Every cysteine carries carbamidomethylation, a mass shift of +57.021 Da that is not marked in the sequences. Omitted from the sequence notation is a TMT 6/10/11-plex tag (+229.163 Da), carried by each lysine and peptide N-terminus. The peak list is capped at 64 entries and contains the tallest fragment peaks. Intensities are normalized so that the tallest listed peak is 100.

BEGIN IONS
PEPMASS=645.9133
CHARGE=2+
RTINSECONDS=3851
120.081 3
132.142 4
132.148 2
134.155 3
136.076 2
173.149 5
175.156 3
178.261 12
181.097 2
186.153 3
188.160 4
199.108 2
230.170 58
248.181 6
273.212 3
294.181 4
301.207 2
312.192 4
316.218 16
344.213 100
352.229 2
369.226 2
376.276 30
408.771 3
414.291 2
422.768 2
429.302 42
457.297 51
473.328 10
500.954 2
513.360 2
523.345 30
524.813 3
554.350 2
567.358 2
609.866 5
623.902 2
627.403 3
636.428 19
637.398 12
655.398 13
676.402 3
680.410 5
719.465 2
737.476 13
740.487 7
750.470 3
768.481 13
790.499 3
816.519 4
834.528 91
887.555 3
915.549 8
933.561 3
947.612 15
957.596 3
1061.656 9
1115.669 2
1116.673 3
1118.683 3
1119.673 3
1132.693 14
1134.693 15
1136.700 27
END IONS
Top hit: NLPTLFK
Est. probability: 99%
Mods: only the fixed ones | Monoisotopic mass: 1289.8113 Da | Cleavages seen: 6 of 6 | Residues the ladder does not order: none
Fragment assignments:
F immonium: 120.081
internal-PT-H2O: 181.097
internal-PT: 199.108
tag ion: 230.170
internal-LPT-H2O: 294.181
internal-LPT: 312.192
a1: 316.218
b1: 344.213
y1: 376.276
a2: 429.302
b2: 457.297
y2: 523.345
b3: 554.350
a4: 627.403
y3: 636.428
prec-NH3++: 637.398
b4: 655.398
y4-H2O: 719.465
y4: 737.476
a5: 740.487
b5-H2O: 750.470
b5: 768.481
y5-H2O: 816.519
y5: 834.528
a6: 887.555
b6: 915.549
y6: 947.612

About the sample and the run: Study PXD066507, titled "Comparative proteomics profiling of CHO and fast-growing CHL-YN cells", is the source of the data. The biological material was derived from Cricetulus griseus. RIPA lysis, DTT/iodoacetamide, SP3 cleanup, on-bead trypsin digestion, TMT10plex labelling, pooling, basic reversed-phase fractionation into 24 fractions; nanoLC C18 90 min gradient, Orbitrap Fusion Lumos, data-dependent top-15 HCD MS2. Experimental condition: tmt channels: CHO-K1-IgG cells, CHL-YN-IgG cells, lung tissue (triplicates); fraction: 23. enzyme=trypsin. Fragment spectra were generated by HCD and measured on Orbitrap Fusion Lumos.